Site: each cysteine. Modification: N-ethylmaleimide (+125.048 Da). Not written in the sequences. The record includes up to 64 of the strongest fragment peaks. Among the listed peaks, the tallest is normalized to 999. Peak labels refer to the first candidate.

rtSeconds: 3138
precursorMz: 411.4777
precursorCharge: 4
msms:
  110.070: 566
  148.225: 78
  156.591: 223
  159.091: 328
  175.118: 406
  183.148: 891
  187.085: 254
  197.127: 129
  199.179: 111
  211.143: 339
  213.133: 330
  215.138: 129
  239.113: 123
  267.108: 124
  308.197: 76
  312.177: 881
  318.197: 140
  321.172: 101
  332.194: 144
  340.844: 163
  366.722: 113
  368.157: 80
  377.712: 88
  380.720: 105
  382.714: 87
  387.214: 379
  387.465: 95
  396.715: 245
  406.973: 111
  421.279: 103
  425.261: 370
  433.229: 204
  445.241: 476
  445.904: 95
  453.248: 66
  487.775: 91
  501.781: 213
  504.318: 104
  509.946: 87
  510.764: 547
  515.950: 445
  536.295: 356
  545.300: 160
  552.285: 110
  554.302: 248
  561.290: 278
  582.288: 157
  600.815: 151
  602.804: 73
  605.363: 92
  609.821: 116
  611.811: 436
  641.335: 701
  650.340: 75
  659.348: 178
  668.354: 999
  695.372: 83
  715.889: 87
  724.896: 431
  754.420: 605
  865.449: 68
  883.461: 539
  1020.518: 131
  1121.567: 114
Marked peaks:
* 175.118 = y(1) +R
* 312.177 = y(2) +H
* 156.591 = y(2)^2+
* 425.261 = y(3) +I
* 213.133 = y(3)^2+
* 554.302 = y(4) +E
* 641.335 = y(5) +S
* 321.172 = y(5)^2+
* 754.420 = y(6) +L
* 377.712 = y(6)^2+
* 883.461 = y(7) +E
* 1020.518 = y(8) +H
* 510.764 = y(8)^2+
* 340.844 = y(8)^3+
* 1121.567 = y(9) +T
* 561.290 = y(9)^2+
* 611.811 = y(10)^2+ +T
* 668.354 = y(11)^2+ +L
* 445.904 = y(11)^3+
* 724.896 = y(12)^2+ +I
* 515.950 = y(13)^3+ +P
* 387.214 = y(13)^4+
* 308.197 = b(3) +PPI
* 421.279 = b(4) +L
* 380.720 = b(7)^2+ +TTH
* 445.241 = b(8)^2+ +E
* 501.781 = b(9)^2+ +L
* 545.300 = b(10)^2+ +S
* 609.821 = b(11)^2+ +E
* 536.295 = y(4)-H2O
* 865.449 = y(7)-H2O
* 433.229 = y(7)-H2O^2+
* 552.285 = y(9)-H2O^2+
* 602.804 = y(10)-H2O^2+
* 659.348 = y(11)-H2O^2+
* 715.889 = y(12)-H2O^2+
* 504.318 = b(5)-H2O
* 605.363 = b(6)-H2O
* 600.815 = b(11)-H2O^2+
* 406.973 = p-H2O^4+
* 183.148 = PI-CO internal
* 197.127 = LT-H2O internal
* 211.143 = PI internal
* 215.138 = LT internal
* 239.113 = TH internal
* 267.108 = HE internal
* 368.157 = THE internal
* 110.070 = immonium H
* 387.465 = y(13)^4+ isotope
Sequence: PPILTTHELSEIHR, probability 0.99
Elemental formula: C73H119N21O22; Monoisotopic mass: 1641.8839 Da; Share of listed intensity explained: 87%; Backbone bonds with an ion: 13 of 13; Peptide ends: one end was not made by the enzyme

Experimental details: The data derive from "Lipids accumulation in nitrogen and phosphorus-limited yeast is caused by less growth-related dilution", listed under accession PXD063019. The study's record names Yarrowia lipolytica and Rhodotorula toruloides. Conditions of this sample: strain: IFO0880; material: cells; method: label-free data-dependent acquisition, Orbitrap Fusion Lumos. enzyme=trypsin. Fragmented by HCD.